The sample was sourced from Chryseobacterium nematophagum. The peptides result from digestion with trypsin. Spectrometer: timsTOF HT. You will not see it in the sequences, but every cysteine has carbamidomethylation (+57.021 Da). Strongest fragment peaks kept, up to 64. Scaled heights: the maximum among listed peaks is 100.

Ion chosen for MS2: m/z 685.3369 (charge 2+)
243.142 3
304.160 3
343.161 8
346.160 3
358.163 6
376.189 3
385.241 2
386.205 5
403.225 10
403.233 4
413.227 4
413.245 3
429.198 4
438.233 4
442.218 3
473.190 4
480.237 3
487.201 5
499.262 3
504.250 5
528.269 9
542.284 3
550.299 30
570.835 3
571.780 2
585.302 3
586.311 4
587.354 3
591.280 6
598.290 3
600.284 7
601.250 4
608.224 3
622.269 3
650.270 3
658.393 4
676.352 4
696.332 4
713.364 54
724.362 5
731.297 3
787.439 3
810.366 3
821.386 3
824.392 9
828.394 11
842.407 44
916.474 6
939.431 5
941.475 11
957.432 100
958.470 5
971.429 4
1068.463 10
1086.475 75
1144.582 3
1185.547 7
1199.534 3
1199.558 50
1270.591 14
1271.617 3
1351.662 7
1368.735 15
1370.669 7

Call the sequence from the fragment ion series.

From precursor m/z 685.3369 and charge 2+, the neutral mass comes to 1368.659 Da.

y ladder as read from the C-terminus, with water plus a proton (19.018) as the base:
y2 304.160: +285.142 = a gap consistent with E + R, or V + W
y3 403.233: +99.073 = V
y4 550.299: +147.066 = F
y5 713.364: +163.065 = Y
y6 842.407: +129.043 = E
y7 957.432: +115.025 = D
y8 1086.475: +129.043 = E
y9 1199.558: +113.083 = L/I
y10 1270.591: +71.033 = A
Mass difference, last y ion to MH+: 99.08 = V

Beginning at a proton (1.007), read the b ions from the N-terminus:
b? 413.245: +412.238 = a gap, not read here
b? 528.269: +115.024 = D

Together the steps give VALEDEYFV[285.142], with each open stretch written as its mass. L is written for L/I.

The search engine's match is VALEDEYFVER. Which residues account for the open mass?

Gap 285.142 -> ER (285.144)
The whole peptide comes to 1368.656 Da, against 1368.659 measured.

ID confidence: near certain
Assignments:
  304.160 y2
  358.163 int. LED
  376.189 int. FVE
  386.205 y3-NH3
  403.233 y3
  413.245 b4
  429.198 int. ALED
  487.201 int. LEDE
  528.269 b5
  550.299 y4
  591.280 y9-H2O^2
  600.284 y9^2
  696.332 y5-NH3
  713.364 y5
  824.392 y6-H2O
  842.407 y6
  939.431 y7-H2O
  957.432 y7
  1068.463 y8-H2O
  1086.475 y8
  1199.558 y9
  1270.591 y10